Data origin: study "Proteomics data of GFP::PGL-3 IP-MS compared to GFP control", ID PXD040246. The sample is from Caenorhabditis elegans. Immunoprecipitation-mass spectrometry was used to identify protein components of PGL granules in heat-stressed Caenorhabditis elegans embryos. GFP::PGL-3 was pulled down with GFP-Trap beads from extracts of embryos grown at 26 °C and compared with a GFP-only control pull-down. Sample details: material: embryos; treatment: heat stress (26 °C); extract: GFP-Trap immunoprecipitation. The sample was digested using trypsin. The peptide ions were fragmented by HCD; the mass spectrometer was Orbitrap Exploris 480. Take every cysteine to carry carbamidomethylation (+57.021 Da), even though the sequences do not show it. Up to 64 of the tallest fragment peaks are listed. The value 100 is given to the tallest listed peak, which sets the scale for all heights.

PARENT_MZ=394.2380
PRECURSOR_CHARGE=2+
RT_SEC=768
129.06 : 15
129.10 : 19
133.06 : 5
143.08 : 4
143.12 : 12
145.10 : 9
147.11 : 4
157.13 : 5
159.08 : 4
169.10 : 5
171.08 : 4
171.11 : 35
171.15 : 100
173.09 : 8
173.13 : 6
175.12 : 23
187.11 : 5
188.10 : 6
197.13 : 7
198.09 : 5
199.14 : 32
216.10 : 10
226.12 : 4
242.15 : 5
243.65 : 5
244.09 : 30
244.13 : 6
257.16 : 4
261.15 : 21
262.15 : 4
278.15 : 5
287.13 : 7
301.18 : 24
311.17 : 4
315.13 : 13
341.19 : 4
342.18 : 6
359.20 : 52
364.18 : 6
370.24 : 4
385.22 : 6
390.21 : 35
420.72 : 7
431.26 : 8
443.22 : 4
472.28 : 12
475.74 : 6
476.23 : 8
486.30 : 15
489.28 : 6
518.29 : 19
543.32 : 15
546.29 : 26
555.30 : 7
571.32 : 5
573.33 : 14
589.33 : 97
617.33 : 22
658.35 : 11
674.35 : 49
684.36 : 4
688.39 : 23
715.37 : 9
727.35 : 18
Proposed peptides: {"VVASGLNK": "99%"}
Molecular formula: C34H62N10O11
Intensity explained: 37%
Neutral mass: 786.461 Da
Order not fixed by the main ion series: G5-L6
Assignments:
y1-H2O 129.10
y1 147.11
a2 171.15
internal ASG-H2O 198.09
b2 199.14
internal ASG 216.10
y2-NH3 244.13
y2 261.15
y4 431.26
y5 518.29
y6-H2O 571.32
y6 589.33
y7 688.39